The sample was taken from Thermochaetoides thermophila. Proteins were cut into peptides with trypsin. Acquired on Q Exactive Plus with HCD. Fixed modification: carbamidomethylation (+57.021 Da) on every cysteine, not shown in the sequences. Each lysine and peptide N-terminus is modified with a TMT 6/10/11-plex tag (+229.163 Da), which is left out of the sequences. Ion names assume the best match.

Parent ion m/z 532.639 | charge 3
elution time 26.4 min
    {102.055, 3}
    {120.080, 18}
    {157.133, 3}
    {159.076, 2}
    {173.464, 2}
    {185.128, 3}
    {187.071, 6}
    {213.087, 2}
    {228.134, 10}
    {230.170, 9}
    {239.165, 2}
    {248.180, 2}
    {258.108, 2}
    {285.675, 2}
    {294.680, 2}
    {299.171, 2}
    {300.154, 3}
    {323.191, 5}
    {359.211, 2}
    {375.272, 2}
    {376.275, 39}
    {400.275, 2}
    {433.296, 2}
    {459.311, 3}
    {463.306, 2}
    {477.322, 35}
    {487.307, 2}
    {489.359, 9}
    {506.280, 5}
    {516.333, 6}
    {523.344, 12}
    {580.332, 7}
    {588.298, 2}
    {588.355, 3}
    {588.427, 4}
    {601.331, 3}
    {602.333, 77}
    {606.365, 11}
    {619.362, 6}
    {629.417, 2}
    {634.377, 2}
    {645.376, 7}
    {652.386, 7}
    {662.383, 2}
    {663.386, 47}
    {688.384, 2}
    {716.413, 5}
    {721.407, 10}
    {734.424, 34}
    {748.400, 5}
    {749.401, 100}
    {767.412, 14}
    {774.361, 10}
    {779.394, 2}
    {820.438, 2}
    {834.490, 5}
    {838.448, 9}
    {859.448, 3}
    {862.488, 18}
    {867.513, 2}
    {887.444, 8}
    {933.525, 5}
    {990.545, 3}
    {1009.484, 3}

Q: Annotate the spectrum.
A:
102.06 → imm E
120.08 → imm F
157.13 → int(IA-CO)
159.08 → int(GE-CO)
185.13 → int(IA)
187.07 → int(GE)
230.17 → whole tag
239.17 → y2++
258.11 → int(AGE)
294.68 → y3-H2O++
323.19 → y4-H2O++
376.28 → y1
400.28 → b2
459.31 → a3
477.32 → y2
487.31 → b3
588.36 → y3-H2O
602.33 → b4
606.37 → y3
645.38 → y4-H2O
663.39 → y4
716.41 → y5-H2O
721.41 → a5
734.42 → y5
749.40 → b5
834.49 → a6
862.49 → b6
933.53 → b7
990.55 → b8

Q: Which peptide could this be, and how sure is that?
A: GLSDFIAGETK
Estimated confidence: 99%

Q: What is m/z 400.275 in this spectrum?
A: The ion at m/z 400.275 is b2, corresponding to the first 2 residues (GL), charge 1+.